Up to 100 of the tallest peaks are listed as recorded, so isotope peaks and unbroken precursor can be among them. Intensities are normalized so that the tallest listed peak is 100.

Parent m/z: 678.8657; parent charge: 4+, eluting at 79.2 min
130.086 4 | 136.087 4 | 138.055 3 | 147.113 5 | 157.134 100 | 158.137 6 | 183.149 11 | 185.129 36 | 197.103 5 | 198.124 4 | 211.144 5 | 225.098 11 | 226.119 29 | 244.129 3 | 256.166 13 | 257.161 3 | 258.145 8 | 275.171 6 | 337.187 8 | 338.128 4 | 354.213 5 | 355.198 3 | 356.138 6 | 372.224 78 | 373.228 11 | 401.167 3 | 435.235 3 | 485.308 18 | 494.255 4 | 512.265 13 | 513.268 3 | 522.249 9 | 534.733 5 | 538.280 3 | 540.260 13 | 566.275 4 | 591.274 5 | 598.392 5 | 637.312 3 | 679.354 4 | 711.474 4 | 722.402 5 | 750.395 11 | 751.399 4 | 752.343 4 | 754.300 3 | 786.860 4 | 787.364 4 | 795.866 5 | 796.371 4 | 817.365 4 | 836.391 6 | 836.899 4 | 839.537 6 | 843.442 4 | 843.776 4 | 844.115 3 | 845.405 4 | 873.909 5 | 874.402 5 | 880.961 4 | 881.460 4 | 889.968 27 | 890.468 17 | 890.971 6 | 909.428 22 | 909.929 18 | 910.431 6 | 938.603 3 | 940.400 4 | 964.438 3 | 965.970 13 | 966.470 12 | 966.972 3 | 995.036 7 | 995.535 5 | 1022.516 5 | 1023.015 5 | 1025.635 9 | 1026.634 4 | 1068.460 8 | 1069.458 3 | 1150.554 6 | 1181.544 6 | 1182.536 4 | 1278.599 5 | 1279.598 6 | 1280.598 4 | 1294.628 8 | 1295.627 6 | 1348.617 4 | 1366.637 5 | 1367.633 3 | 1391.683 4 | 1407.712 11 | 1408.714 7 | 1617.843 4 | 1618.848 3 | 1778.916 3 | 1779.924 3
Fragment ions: 147.11 (y1 +K) | 275.17 (y2 +Q) | 372.22 (y3 +P) | 485.31 (y4 +L) | 598.39 (y5 +I) | 711.47 (y6 +I) | 839.54 (y7 +Q) | 938.60 (y8 +V) | 1025.64 (y9 +S) | 1778.92 (y16) | 889.97 (y16++) | 995.04 (y18++ +PI) | 843.44 (y23+++) | 185.13 (b2 +AI) | 256.17 (b3 +A) | 130.09 (y1-NH3) | 257.16 (y2-H2O) | 258.15 (y2-NH3) | 354.21 (y3-H2O) | 355.20 (y3-NH3) | 880.96 (y16-H2O++) | 157.13 (a2) | 183.15 (int PI-CO) | 197.10 (int SH-CO) | 198.12 (int PQ-CO) | 211.14 (int PI) | 225.10 (int SH) | 226.12 (int PQ) | 338.13 (int MSH-H2O) | 356.14 (int MSH) | 401.17 (int PSTD) | 435.24 (int SHPI) | 158.14 (a2 isotope) | 373.23 (y3 isotope) | 843.78 (y23+++ isotope) | 844.12 (y23+++ 2nd isotope) | 881.46 (y16-H2O++ isotope) | 890.47 (y16++ isotope) | 890.97 (y16++ 2nd isotope) | 995.54 (y18++ isotope) | 1026.63 (y9 isotope) | 1779.92 (y16 isotope)
Best candidate: AIAIMSHPIPSTDESHSVQIILPQK
Assignment confidence: confident
Modified residues: none
Error: +0.8 ppm
Share of listed intensity explained: 59%
Cleavages seen: 13 of 24
Protein match: Guanosine nucleotide diphosphate dissociation inhibitor (KK1_021077, A0A151UC16)
Observed mass: 2711.434 Da
Order not fixed by the main ion series: A1-I2, I4-H7, P8-I9, P10-H16

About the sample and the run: Sampled organism(s): Cajanus cajan. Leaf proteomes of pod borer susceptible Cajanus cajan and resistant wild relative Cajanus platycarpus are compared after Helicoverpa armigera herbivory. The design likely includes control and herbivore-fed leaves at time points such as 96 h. Recorded for this sample: material: leaf. The digest was prepared with trypsin. Mass spectrometer used: Q Exactive HF.